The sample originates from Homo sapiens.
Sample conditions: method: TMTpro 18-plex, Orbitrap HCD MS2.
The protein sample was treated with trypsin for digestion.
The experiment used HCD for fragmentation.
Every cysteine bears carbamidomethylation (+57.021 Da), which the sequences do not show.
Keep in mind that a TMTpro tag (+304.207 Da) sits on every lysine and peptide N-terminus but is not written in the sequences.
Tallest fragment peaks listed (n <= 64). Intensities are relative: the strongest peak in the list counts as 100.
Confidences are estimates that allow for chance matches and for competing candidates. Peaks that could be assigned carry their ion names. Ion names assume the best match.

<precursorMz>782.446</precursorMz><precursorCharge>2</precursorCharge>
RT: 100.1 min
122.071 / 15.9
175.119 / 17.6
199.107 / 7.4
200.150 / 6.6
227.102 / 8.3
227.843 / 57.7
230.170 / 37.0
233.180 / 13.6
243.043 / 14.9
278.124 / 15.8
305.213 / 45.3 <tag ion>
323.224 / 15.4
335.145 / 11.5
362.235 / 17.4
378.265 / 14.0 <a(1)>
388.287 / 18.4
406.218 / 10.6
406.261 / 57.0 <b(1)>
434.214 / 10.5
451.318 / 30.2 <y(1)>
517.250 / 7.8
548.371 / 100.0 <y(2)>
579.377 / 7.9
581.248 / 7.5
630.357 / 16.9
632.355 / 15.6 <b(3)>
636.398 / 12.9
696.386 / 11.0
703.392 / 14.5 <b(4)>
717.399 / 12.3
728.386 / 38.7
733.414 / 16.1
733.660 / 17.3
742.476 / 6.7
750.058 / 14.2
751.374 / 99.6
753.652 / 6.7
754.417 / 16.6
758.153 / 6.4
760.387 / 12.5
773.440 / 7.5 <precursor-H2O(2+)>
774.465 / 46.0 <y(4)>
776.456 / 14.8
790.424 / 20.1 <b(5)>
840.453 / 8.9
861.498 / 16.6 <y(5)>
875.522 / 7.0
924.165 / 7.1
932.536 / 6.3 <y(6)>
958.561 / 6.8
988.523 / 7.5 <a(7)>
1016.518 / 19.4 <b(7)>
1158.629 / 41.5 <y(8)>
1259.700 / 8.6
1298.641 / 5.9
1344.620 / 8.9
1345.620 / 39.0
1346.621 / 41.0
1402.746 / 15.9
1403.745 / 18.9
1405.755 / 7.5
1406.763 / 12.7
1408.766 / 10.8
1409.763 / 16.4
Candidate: TPEASPEPK
Confidence in the match: 99%
Calculated monoisotopic mass: 1562.8801 Da
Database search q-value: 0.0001
From protein: 26S proteasome non-ATPase regulatory subunit 1 (PSMD1, Q99460)
Protein's organism: Homo sapiens
Precursor neutral mass: 1562.877 Da